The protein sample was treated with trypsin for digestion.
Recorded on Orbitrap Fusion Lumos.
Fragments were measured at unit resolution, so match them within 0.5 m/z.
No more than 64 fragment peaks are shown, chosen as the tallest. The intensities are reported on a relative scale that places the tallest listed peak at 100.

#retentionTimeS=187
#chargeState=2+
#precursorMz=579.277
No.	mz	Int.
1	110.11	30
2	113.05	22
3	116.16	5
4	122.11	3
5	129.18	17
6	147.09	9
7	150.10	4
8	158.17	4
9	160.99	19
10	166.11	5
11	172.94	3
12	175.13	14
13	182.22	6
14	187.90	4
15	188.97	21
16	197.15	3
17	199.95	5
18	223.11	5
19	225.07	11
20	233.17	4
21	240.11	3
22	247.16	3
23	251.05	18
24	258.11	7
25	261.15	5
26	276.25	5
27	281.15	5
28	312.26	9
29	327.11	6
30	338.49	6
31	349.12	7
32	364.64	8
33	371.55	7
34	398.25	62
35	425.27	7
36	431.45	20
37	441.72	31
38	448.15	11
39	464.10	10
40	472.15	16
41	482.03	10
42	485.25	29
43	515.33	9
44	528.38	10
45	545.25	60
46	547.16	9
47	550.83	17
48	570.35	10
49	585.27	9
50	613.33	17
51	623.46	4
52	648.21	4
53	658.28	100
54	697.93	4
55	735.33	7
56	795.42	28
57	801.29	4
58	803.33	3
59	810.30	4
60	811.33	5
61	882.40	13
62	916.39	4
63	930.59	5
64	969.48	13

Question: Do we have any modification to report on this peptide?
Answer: No modification to report.

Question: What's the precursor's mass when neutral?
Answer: The expression (m/z − 1.00728) × 2 evaluates to 1156.539 Da.

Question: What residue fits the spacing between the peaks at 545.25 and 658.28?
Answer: For a gap of 113.03, the match is leucine or isoleucine (L/I), with residue mass 113.08.

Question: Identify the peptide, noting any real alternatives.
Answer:
* GMSSHLNGQAR (prob. 0.99)

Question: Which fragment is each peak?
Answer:
* 110.11 = immonium H
* 158.17 = y1-NH3
* 160.99 = a2
* 175.13 = y1
* 188.97 = b2
* 258.11 = b3-H2O
* 398.25 = y7²⁺
* 441.72 = y8²⁺
* 472.15 = a5
* 485.25 = y9²⁺
* 545.25 = y5
* 550.83 = y10²⁺
* 570.35 = precursor-H2O²⁺
* 585.27 = a6
* 613.33 = b6
* 658.28 = y6
* 795.42 = y7
* 882.40 = y8
* 969.48 = y9

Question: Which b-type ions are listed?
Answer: b2 and b6.

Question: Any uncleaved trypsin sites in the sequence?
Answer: None present.

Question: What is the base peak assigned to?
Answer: The peak at m/z 658.28 is assigned to y6, which represents the last 6 residues (LNGQAR), charge 1+.

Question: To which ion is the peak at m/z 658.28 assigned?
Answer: The ion at m/z 658.28 is y6, corresponding to the last 6 residues (LNGQAR), charge 1+.